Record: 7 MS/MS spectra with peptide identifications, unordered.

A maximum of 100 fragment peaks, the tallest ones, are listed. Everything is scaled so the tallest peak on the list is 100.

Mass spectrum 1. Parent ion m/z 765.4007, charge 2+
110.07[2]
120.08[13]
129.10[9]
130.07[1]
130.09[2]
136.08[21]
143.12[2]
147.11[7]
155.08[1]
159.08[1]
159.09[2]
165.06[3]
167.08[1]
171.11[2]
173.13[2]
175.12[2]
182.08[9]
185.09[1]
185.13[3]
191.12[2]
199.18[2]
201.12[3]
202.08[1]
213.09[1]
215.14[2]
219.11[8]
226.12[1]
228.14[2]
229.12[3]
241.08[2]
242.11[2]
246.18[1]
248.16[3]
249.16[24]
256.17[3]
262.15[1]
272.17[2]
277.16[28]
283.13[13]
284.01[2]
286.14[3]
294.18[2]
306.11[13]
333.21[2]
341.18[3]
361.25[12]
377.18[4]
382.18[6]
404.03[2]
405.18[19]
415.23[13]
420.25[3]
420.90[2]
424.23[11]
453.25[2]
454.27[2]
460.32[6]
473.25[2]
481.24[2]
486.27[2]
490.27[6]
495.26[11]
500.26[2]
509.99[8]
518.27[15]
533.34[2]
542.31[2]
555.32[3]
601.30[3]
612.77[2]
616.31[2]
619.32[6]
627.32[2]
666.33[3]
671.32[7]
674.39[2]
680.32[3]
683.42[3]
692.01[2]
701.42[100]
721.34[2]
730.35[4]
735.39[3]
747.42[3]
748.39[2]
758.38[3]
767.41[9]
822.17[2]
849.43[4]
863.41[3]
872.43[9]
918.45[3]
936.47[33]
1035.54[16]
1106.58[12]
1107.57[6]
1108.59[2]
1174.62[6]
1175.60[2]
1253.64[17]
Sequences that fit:
- LYFAVSNSDLSSVK (prob. 0.99)
Modifications: none; Elemental formula: C69H108N16O23; Measured neutral mass: 1528.787 Da
Peak identities: {"y1": 147.11, "y2": 246.18, "y3": 333.21, "y4": 420.25, "y5": 533.34, "y7": 735.39, "y8": 849.43, "y9": 936.47, "y10": 1035.54, "y10^2": 518.27, "y11": 1106.58, "y12": 1253.64, "y12^2": 627.32, "b2": 277.16, "b3": 424.23, "b4": 495.26, "y1-H2O": 129.10, "y1-NH3": 130.09, "y9-H2O": 918.45, "a2": 249.16, "int(YFA)": 382.18, "int(YFAV)": 481.24, "immonium F": 120.08, "immonium Y": 136.08}

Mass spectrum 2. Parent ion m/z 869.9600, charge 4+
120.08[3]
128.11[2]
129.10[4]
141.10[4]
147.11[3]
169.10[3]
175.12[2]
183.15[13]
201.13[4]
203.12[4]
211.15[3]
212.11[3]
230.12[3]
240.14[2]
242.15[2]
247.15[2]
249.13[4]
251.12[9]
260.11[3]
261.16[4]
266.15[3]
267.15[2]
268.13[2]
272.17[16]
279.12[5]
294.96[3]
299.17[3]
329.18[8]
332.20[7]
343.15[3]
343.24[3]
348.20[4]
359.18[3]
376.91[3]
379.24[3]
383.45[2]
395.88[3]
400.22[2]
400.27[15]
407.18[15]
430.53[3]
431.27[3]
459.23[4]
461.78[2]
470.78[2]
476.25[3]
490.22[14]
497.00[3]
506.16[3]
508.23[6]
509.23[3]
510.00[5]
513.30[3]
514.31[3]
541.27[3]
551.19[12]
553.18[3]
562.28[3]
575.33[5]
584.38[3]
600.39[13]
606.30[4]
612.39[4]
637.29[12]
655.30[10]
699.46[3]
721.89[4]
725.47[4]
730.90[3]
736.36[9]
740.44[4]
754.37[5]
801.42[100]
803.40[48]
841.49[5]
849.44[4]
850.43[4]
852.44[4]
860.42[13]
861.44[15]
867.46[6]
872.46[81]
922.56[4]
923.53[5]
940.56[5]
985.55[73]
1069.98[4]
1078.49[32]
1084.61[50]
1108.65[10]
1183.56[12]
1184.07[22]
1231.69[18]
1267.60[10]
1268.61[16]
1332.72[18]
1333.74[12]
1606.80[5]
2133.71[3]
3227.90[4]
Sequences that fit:
- [Carbamyl]-QVMGLLSNNNQALRRFMQTFVLAPEGSVANK (prob. 0.90)
Modifications: carbamylation on the N-terminus; Elemental formula: C150H246N46O45S2; Measured neutral mass: 3475.811 Da
Peak identities: {"y1": 147.11, "y2": 261.16, "y3": 332.20, "y4": 431.27, "y6": 575.33, "y8": 801.42, "y9": 872.46, "y10": 985.55, "y11": 1084.61, "y12": 1231.69, "y13": 1332.72, "y14^2": 730.90, "y1-H2O": 129.10, "y14-H2O^2": 721.89, "y16-NH3^2": 861.44, "int(AP-CO)": 141.10, "int(AP)": 169.10, "int(LS)": 201.13, "int(QT-H2O)": 212.11, "int(QT)": 230.12, "int(FV)": 247.15, "int(TF)": 249.13, "int(FM-CO)": 251.12, "int(MQ)": 260.11, "int(FM)": 279.12, "int(TFV)": 348.20, "int(FMQ)": 407.18, "int(FMQT)": 508.23, "int(PEGSVA)": 541.27, "immonium F": 120.08}

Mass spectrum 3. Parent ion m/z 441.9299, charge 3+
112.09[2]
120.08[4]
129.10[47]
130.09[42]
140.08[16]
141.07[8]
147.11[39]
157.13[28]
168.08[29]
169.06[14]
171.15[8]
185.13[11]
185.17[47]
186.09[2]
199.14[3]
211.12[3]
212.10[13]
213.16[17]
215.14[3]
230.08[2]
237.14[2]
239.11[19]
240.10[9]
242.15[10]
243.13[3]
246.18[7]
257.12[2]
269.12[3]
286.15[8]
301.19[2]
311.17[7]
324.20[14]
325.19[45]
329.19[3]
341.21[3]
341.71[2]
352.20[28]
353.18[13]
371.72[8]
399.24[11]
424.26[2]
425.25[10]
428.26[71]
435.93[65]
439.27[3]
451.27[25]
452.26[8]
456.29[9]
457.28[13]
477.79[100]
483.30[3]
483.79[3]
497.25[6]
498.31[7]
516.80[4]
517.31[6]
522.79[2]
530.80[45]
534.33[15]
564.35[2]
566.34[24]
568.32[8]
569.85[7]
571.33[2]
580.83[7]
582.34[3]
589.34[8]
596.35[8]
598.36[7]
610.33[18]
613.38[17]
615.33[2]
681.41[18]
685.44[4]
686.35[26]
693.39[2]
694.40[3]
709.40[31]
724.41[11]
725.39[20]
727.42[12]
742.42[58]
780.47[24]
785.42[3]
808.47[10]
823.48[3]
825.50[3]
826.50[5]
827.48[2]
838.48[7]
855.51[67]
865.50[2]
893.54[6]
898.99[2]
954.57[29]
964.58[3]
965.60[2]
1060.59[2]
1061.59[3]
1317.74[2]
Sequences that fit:
- QGAIVIERPNVK (prob. 0.99)
Modifications: none; Elemental formula: C58H102N18O17; Measured neutral mass: 1322.768 Da
Peak identities: {"y1": 147.11, "y2": 246.18, "y4": 457.28, "y5": 613.38, "y6": 742.42, "y6^2": 371.72, "y7": 855.51, "y7^2": 428.26, "y8": 954.57, "y8^2": 477.79, "y9^2": 534.33, "y10^2": 569.85, "y11^2": 598.36, "b2": 186.09, "b3": 257.12, "b11^2": 589.34, "y1-H2O": 129.10, "y1-NH3": 130.09, "y5-NH3": 596.35, "y6-H2O": 724.41, "y6-NH3": 725.39, "y7-NH3": 838.48, "b2-H2O": 168.08, "b2-NH3": 169.06, "b3-H2O": 239.11, "b3-NH3": 240.10, "b4-H2O": 352.20, "b4-NH3": 353.18, "b5-H2O": 451.27, "b6-H2O": 564.35, "b7-H2O": 693.39, "b8-H2O^2": 425.25, "b10-H2O": 1060.59, "b10-H2O^2": 530.80, "precursor-H2O^3": 435.93, "int(AI-CO)": 157.13, "int(AI)": 185.13, "int(IV-CO)": 185.17, "int(PN)": 212.10, "int(IV)": 213.16, "int(IE-CO)": 215.14, "int(GAI)": 242.15, "int(IE)": 243.13, "int(ER)": 286.15, "int(PNV)": 311.17, "int(IER)": 399.24, "int(ERPN)": 497.25, "int(VIER)": 498.31, "immonium R-NH3": 112.09, "b10-H2O isotope": 1061.59}

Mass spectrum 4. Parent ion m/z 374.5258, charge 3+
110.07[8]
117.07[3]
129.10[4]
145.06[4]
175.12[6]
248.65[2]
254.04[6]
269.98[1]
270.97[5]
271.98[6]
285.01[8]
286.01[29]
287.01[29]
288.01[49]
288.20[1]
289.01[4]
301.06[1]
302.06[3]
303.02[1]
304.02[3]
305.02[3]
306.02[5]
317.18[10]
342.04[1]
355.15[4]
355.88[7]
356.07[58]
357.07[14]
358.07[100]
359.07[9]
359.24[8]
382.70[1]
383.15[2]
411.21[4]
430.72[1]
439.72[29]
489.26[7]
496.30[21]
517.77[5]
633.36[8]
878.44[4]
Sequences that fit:
- SGVGGMHHALR (prob. 0.99)
Modifications: none; Elemental formula: C46H76N18O13S; Measured neutral mass: 1120.556 Da
Peak identities: {"y1": 175.12, "y2": 288.20, "y3": 359.24, "y4": 496.30, "y4^2": 248.65, "y5": 633.36, "y5^2": 317.18, "y6^2": 382.70, "y7^2": 411.21, "y8": 878.44, "y8^2": 439.72, "y9^2": 489.26, "y10^2": 517.77, "b2": 145.06, "a2": 117.07, "int(GGMH)": 383.15, "immonium H": 110.07}

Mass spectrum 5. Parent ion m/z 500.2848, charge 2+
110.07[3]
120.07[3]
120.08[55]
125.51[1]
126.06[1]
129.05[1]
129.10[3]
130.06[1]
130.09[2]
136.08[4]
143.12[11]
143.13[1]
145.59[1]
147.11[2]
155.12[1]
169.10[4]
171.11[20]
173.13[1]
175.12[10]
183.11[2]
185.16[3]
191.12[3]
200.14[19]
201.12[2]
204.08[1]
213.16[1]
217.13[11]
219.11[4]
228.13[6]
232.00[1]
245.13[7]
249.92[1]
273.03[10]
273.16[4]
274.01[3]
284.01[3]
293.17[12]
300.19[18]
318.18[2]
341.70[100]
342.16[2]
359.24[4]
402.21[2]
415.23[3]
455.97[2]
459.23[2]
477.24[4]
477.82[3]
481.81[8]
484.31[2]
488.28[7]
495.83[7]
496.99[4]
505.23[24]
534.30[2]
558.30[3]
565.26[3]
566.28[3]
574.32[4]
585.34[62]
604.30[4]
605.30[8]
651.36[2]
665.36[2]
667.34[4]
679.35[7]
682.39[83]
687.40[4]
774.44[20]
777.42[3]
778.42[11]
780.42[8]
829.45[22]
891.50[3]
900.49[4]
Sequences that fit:
- VAFPPEALR (prob. 0.99)
Modifications: none; Elemental formula: C47H74N12O12; Measured neutral mass: 998.555 Da
Peak identities: {"y1": 175.12, "y3": 359.24, "y4": 488.28, "y5": 585.34, "y5^2": 293.17, "y6": 682.39, "y6^2": 341.70, "y7": 829.45, "y8": 900.49, "b2": 171.11, "b3": 318.18, "b4": 415.23, "y6-NH3": 665.36, "a2": 143.12, "int(AF-CO)": 191.12, "int(FP-CO)": 217.13, "int(AF)": 219.11, "int(FP)": 245.13, "immonium F": 120.08}

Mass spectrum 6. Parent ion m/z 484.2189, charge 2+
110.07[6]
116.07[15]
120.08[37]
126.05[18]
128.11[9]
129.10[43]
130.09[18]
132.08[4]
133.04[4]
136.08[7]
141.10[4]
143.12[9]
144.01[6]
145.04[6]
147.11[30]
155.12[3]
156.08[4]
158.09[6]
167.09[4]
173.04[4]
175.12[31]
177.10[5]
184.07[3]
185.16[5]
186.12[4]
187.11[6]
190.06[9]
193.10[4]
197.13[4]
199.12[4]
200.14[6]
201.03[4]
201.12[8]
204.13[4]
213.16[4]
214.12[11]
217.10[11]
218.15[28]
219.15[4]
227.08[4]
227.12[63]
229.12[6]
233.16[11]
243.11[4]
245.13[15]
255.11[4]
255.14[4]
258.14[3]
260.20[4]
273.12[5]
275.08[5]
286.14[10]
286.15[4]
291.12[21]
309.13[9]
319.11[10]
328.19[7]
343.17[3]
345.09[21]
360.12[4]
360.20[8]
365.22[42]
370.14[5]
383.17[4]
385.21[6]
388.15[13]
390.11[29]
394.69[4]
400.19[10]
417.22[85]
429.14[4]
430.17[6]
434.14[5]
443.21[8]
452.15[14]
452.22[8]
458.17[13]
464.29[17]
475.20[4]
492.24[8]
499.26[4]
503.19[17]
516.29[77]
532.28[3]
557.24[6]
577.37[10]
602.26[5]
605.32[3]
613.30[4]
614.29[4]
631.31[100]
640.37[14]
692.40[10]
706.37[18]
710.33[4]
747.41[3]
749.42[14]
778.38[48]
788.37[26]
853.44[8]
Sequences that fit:
- [Acetyl]-M[Oxidation]FDVGGQR (prob. 0.99)
Modifications: acetylation on the N-terminus and oxidation on M1; Elemental formula: C40H62N12O14S; Measured neutral mass: 966.423 Da
Peak identities: {"y1": 175.12, "y3": 360.20, "y4": 417.22, "y5": 516.29, "y6": 631.31, "y7": 778.38, "b3": 452.15, "y1-NH3": 158.09, "y2-NH3": 286.15, "y3-NH3": 343.17, "y4-NH3": 400.19, "y5-NH3": 499.26, "y6-H2O": 613.30, "y6-NH3": 614.29, "b2-CH4SO": 273.12, "b2-H2O": 319.11, "b3-CH4SO": 388.15, "b3-H2O": 434.14, "a2": 309.13, "precursor-CH4SO^2": 452.22, "int(VGG)": 214.12, "int(GGQ)": 243.11, "immonium F": 120.08}

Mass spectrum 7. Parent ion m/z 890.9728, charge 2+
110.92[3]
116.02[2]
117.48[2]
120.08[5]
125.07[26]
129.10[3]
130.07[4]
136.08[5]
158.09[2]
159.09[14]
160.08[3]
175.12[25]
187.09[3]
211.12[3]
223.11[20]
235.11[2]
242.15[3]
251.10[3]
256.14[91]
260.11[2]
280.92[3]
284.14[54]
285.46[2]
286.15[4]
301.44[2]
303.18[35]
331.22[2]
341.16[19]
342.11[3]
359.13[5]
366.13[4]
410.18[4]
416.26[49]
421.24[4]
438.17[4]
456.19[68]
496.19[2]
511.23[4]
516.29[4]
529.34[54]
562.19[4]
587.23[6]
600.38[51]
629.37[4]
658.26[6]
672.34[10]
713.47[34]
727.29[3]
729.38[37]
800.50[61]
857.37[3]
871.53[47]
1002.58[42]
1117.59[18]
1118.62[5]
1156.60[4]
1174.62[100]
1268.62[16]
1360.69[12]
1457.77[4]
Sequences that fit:
- [Gln->pyro-Glu]-QVIPWGDMASLALLQR (prob. 0.99)
Modifications: cyclisation to pyroglutamate on the N-terminus; Elemental formula: C81H129N21O22S; Measured neutral mass: 1779.931 Da
Peak identities: {"y1": 175.12, "y2": 303.18, "y3": 416.26, "y4": 529.34, "y5": 600.38, "y6": 713.47, "y7": 800.50, "y8": 871.53, "y9": 1002.58, "y10": 1117.59, "y11": 1174.62, "y12": 1360.69, "y13": 1457.77, "y13^2": 729.38, "b4": 421.24, "y1-NH3": 158.09, "y2-NH3": 286.15, "y11-H2O": 1156.60, "y12-NH3^2": 672.34, "int(LQ)": 242.15, "int(PW-CO)": 256.14, "int(PW)": 284.14, "int(PWG)": 341.16, "int(WGD)": 359.13, "int(PWGD)": 456.19, "int(PWGDMA)": 658.26, "immonium W": 159.09}

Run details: Species: Homo sapiens. Fragmentation was carried out by HCD.